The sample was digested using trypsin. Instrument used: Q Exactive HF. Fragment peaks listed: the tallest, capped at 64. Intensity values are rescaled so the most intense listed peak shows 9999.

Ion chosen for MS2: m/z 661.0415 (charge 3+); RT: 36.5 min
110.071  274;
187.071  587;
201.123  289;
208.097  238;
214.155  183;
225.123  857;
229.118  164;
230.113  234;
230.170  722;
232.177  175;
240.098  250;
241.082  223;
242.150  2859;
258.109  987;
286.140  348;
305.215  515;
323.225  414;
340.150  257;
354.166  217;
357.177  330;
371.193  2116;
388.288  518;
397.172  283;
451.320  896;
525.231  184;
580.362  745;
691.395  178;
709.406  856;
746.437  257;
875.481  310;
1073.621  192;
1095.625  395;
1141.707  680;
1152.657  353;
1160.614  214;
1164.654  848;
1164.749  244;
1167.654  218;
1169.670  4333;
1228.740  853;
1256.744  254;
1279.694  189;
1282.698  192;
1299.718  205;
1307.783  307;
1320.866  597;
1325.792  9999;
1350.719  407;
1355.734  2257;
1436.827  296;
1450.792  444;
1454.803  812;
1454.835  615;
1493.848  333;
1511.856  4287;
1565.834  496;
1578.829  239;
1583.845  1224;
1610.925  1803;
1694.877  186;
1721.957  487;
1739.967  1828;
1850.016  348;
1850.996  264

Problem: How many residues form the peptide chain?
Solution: Residues: 12.

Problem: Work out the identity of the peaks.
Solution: 451.320 = y1, 580.362 = y2, 709.406 = y3, 1141.707 = y4, 1228.740 = y5, 1325.792 = y6, 1454.835 = y7, 1511.856 = y8, 1610.925 = y9, 1739.967 = y10, 242.150 = b2, 371.193 = b3, 691.395 = y3-H2O, 1307.783 = y6-H2O, 1436.827 = y7-H2O, 1493.848 = y8-H2O, 1721.957 = y10-H2O, 1850.016 = y11-H2O, 1850.996 = y11-NH3, 225.123 = b2-NH3, 354.166 = b3-NH3, 214.155 = a2, 187.071 = int GE, 201.123 = int EV-CO, 229.118 = int EV, 230.113 = int QE-CO, 240.098 = int QE-H2O, 258.109 = int QE, 286.140 = int EVG, 357.177 = int QEV, 746.437 = int EPSK(tmtpro), 875.481 = int PSK(tmtpro)EE, 305.215 = intact tag

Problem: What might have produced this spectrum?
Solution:
1. IQEVGEPSK(tmtpro)EEK(tmtpro), probability 0.99

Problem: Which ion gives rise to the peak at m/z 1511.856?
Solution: The annotation at m/z 1511.856 is y8, which stands for the last 8 residues (GEPSKEEK), charge 1+.

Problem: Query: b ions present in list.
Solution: b2 and b3.

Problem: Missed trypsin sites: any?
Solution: The chain stayed uncut after K9, which makes 1.

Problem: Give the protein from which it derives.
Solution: Translocation protein SEC62 (Sec62, Q7TP42), residues 218 to 229.